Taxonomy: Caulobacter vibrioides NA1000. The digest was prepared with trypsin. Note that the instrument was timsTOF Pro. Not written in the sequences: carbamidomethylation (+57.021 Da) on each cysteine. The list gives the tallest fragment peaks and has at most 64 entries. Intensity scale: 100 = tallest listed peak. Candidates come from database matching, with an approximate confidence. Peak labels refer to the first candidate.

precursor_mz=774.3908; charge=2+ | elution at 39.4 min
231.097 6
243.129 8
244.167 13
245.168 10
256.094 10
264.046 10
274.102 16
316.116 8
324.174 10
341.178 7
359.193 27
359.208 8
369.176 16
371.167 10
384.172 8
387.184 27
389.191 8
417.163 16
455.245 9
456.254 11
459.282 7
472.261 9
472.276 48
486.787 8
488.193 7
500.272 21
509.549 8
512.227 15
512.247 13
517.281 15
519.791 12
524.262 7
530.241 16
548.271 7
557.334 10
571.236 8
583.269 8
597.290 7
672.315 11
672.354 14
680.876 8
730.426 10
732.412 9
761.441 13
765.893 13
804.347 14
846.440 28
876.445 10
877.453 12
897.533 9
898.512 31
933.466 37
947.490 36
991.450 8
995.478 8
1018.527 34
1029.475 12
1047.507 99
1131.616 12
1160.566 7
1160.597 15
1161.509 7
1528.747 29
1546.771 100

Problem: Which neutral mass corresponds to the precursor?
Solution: By the relation M = (m/z − 1.00728) × 2, M is 1546.767 Da.

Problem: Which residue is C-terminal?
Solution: Arginine, i.e. R.

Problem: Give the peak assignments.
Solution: {"359.208": "y3 +SPR", "557.334": "y5 +VV", "761.441": "y7 +GF", "876.445": "y8 +D", "947.490": "y9 +A", "1018.527": "y10 +A", "1131.616": "y11 +L", "316.116": "b3 +DAE", "417.163": "b4 +T", "530.241": "b5 +L", "672.315": "b7 +AA", "991.450": "b10 +DGF", "672.354": "y13-H2O^2", "512.227": "b5-H2O", "583.269": "b6-H2O"}

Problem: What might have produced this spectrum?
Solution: DAETLAADGFVVSPR, confident
Further peaks fit a co-eluting peptide: EGSLINSDTLCIPK, charge 2, m/z 773.89; its peaks: y2 244.167, b3 274.102, b4 387.184, b5 500.272, y4 517.281, y7 846.440, y8 933.466, y9 1047.507, y10 1160.597